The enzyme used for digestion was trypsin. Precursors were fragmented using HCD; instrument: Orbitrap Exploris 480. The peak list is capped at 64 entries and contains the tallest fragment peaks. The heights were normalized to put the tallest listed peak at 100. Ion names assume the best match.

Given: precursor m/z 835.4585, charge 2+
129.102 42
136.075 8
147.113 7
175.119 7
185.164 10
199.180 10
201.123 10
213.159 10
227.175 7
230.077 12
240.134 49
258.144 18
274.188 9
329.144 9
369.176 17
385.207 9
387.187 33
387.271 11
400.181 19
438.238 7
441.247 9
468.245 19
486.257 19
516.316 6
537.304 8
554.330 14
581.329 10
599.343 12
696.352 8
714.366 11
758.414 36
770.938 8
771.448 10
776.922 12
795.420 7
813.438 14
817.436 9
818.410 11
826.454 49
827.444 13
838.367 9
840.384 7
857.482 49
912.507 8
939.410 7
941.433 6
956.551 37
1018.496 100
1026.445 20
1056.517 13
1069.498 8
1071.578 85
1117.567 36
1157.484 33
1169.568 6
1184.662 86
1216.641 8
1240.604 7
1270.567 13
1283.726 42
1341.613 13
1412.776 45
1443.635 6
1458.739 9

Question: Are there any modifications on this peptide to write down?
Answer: Nope.

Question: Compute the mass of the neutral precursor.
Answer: The calculation (m/z − 1.00728) × 2 returns 1668.902 Da.

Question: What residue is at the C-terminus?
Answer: Valine, V.

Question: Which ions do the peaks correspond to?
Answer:
ion	m/z
y10	1184.662
y9	1071.578
b2-H2O	240.134
parent-H2O++	826.454
y7	857.482
y12	1412.776
y11	1283.726
y8	956.551
y6	758.414
b3	387.187
b4	486.257
b4-H2O	468.245
b2	258.144
b3-H2O	369.176
b7	813.438
b13++	776.922
b5	599.343
b6	714.366
y3	387.271
internal VL-CO	185.164
b5-H2O	581.329
internal VL	213.159
internal VVNQ	441.247
y2	274.188
b6-H2O	696.352
y13++	770.938
b8	912.507
b7-H2O	795.420
y4	516.316

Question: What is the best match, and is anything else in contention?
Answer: EKEVLDVVNQELRV (0.99)
Another precursor seems to contribute: DGGVAIMSTGFGEGESR [z=2] - y1 175.119, b3 230.077, b4 329.144, b5 400.181, y8 838.367, y9 939.410, y10 1026.445, y11 1157.484, y12 1270.567, y13 1341.613